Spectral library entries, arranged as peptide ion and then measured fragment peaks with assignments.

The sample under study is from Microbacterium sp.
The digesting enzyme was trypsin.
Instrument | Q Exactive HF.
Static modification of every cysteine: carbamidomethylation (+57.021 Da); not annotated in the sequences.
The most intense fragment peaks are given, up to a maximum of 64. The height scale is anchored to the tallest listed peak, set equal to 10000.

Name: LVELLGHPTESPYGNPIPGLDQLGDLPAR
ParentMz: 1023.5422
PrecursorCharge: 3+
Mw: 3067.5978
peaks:
211.144 ; intensité 171 = int. PI
213.159 ; intensité 629 = b2
231.098 ; intensité 263 = int. TE
233.128 ; intensité 123 = int. PY-CO
261.124 ; intensité 108 = int. PY
268.165 ; intensité 108 = int. IPG
282.181 ; intensité 272 = int. LPA
302.478 ; intensité 116
318.143 ; intensité 112 = int. PYG
325.188 ; intensité 171 = int. NPI
342.201 ; intensité 603 = b3
343.209 ; intensité 877 = y3
383.190 ; intensité 510 = int. PGLD
432.189 ; intensité 742 = int. PYGN
455.286 ; intensité 387 = b4
456.292 ; intensité 1953 = y4
510.295 ; intensité 100
519.218 ; intensité 243
568.370 ; intensité 137 = b5
626.337 ; intensité 419 = y12²⁺
628.339 ; intensité 630 = y6
734.454 ; intensité 164 = a7
741.422 ; intensité 232 = y7
762.455 ; intensité 599 = b7
796.384 ; intensité 421
846.365 ; intensité 275
852.459 ; intensité 120 = y8-NH3
853.449 ; intensité 104
869.493 ; intensité 829 = y8
870.474 ; intensité 141
909.472 ; intensité 101 = b17²⁺
960.549 ; intensité 105 = b9
984.511 ; intensité 424 = y9
1040.441 ; intensité 406
1089.592 ; intensité 368 = b10
1154.622 ; intensité 635 = y11
1158.620 ; intensité 446 = b11-H2O
1176.624 ; intensité 984 = b11
1251.669 ; intensité 10000 = y12
1267.588 ; intensité 290
1364.745 ; intensité 139 = y13
1395.656 ; intensité 169
1396.640 ; intensité 134
1436.745 ; intensité 294 = b13
1437.749 ; intensité 580
1461.814 ; intensité 759 = y14
1462.799 ; intensité 390
1493.754 ; intensité 378 = b14
1590.791 ; intensité 161 = b15-NH3
1607.816 ; intensité 1648 = b15
1790.938 ; intensité 157
1817.956 ; intensité 622 = b17
1819.923 ; intensité 165
Conf.: 99%